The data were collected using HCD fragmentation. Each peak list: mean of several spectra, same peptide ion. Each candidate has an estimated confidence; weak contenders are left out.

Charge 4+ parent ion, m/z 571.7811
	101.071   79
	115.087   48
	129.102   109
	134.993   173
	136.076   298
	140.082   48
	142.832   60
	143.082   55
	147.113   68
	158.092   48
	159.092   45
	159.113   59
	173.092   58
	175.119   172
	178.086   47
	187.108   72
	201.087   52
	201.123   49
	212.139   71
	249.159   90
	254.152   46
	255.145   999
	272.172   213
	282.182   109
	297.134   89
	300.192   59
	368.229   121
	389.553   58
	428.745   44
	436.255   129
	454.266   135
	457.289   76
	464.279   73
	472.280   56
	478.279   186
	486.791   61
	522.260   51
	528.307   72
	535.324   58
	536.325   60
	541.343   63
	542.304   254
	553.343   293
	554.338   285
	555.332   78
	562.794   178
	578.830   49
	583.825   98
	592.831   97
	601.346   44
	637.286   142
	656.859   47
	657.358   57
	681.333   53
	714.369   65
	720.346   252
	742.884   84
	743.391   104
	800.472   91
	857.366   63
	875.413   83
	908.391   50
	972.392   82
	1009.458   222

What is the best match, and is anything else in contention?
  RPFRLEGVQTQDGYDEM[Oxidation]VK: 99%

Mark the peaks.
- immonium Y, 136.076
- b9++, 542.304
- b8++, 478.279
- y5, 637.286
- y1-H2O, 129.102
- b13++ M+1, 743.391
- b10-H2O++, 583.825
- b10++, 592.831
- b13++, 742.884
- y8, 972.392
- immonium Q, 101.071
- y1, 147.113
- b12++, 714.369
- y7, 857.366
- b11++ M+1, 657.358
- y4, 522.260
- y8-CH4SO, 908.391
- b3++, 201.123
- b11++, 656.859
- b7++, 428.745